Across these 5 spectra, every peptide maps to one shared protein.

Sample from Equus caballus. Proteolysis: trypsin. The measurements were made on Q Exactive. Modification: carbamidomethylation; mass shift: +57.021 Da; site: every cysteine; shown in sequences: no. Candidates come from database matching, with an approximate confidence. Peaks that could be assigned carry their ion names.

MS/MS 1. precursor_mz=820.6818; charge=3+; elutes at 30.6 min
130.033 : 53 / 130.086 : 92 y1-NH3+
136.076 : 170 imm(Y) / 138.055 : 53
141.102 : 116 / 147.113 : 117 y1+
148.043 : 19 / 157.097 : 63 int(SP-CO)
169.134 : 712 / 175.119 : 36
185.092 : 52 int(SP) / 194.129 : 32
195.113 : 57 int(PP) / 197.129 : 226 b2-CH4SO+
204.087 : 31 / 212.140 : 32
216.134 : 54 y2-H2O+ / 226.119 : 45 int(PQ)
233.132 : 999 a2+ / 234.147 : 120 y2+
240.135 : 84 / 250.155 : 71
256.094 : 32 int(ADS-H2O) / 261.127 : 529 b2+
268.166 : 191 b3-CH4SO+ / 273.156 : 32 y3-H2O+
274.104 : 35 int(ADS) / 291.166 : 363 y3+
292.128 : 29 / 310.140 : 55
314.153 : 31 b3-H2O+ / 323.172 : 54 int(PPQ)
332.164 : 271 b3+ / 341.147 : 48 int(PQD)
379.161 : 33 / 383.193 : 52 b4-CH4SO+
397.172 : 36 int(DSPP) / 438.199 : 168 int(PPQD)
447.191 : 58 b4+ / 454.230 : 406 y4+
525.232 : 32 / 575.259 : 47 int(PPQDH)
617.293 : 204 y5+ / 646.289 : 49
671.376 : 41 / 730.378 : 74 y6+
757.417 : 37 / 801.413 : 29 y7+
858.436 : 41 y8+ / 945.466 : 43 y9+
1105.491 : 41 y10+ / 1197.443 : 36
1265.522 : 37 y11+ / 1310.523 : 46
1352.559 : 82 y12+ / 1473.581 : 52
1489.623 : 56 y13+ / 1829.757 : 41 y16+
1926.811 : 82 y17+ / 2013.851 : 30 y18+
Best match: M[Oxidation]LADSPPQDHSCCSGALYYGSK
Match probability: 99%

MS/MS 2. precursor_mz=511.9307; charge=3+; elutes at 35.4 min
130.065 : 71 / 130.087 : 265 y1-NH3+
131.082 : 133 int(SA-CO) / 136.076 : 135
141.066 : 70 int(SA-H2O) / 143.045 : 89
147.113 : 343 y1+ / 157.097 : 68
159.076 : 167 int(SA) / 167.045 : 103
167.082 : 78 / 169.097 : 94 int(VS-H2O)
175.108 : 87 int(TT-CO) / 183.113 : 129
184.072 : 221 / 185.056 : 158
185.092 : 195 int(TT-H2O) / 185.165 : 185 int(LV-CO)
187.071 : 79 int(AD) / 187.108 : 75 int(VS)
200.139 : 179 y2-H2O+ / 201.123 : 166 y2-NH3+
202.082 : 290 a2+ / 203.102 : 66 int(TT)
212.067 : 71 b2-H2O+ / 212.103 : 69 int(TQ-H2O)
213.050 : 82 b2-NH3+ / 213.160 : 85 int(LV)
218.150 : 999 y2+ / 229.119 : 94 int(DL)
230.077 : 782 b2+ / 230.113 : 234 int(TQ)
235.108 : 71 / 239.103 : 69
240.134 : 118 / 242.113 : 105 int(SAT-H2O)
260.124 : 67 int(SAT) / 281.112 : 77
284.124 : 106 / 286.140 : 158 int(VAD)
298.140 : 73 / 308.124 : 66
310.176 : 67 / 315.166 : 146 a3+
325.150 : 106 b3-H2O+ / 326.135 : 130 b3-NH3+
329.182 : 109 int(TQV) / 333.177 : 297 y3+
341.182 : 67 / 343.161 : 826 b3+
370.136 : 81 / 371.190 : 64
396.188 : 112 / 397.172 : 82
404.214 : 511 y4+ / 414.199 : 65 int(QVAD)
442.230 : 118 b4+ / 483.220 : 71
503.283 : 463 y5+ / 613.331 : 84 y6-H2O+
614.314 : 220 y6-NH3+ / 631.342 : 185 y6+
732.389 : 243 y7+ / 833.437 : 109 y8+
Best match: NDLVSATTTQVADAK
Match probability: 99%

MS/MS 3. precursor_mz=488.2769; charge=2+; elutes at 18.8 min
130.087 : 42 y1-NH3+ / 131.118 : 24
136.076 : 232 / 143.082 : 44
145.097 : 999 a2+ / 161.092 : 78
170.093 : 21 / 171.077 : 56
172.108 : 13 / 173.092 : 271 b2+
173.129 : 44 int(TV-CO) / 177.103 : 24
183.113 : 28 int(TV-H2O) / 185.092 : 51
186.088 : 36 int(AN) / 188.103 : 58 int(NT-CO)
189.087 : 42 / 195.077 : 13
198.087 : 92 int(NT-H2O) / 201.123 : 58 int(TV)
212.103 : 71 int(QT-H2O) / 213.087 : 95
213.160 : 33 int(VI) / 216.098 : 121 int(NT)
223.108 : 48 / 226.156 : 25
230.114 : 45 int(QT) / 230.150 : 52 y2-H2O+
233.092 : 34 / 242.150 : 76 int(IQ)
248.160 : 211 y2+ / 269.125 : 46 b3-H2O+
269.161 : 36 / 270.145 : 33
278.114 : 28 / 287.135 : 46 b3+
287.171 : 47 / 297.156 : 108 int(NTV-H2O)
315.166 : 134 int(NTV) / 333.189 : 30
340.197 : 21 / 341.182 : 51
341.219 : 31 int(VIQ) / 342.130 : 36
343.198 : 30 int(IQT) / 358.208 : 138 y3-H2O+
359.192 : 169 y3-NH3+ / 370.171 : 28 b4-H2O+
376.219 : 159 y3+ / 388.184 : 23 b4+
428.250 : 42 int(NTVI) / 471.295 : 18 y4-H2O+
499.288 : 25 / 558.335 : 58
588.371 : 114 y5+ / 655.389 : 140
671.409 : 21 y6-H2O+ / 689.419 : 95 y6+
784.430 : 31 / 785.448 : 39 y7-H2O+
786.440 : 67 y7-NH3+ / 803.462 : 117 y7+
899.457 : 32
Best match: TANTVIQTK
Match probability: 99%
Probable co-eluting peptide: TSYNPDEPPKTGR/3 at m/z 487.90, with 189.087 [b2+] | 333.189 [y3+] | 558.335 [y5+] | 655.389 [y6+] | 784.430 [y7+] | 899.457 [y8+]

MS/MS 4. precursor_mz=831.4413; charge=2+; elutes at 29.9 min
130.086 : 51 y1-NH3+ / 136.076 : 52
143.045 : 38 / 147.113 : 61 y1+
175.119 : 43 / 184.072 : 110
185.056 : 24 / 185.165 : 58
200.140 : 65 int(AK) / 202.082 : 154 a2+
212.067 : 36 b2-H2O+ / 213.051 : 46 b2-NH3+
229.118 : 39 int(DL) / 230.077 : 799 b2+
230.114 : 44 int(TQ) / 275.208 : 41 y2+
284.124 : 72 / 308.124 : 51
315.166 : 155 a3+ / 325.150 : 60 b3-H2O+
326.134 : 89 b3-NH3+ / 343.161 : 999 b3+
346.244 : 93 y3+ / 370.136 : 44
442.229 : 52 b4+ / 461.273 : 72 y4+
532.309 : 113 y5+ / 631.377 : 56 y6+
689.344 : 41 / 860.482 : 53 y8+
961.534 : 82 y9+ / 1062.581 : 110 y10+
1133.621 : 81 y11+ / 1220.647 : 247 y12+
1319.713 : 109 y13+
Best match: NDLVSATTTQVADAKK
Match probability: 99%

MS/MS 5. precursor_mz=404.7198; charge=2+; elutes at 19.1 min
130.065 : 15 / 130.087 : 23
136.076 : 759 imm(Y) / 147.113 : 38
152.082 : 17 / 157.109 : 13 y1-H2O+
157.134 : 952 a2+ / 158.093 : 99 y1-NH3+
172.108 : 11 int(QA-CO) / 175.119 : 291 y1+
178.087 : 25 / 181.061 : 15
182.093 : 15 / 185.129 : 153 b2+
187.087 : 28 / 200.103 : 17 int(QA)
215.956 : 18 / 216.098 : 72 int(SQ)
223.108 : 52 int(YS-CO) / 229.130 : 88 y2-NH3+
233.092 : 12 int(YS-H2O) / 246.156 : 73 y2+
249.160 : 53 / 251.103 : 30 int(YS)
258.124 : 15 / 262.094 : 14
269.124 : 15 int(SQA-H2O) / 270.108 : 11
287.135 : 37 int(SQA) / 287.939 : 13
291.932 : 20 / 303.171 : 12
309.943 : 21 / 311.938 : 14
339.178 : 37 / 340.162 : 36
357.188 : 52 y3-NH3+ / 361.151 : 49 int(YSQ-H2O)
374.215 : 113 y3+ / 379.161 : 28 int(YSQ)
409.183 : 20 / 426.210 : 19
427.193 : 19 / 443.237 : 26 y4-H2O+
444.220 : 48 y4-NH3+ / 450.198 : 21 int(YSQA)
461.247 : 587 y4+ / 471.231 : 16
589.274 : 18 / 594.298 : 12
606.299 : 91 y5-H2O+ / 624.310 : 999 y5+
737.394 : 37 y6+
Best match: ALYSQAR
Match probability: 99%

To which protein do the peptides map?
Inter-alpha-trypsin inhibitor heavy chain 2 (ITIH2, F7DAF6).

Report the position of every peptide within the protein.
TANTVIQTK (85-93), ALYSQAR (140-146), NDLVSATTTQVADAK (360-374), NDLVSATTTQVADAKK (360-375), MLADSPPQDHSCCSGALYYGSK (639-660).

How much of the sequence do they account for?
The peptides cover 54 of the 946 residues, i.e. 6%.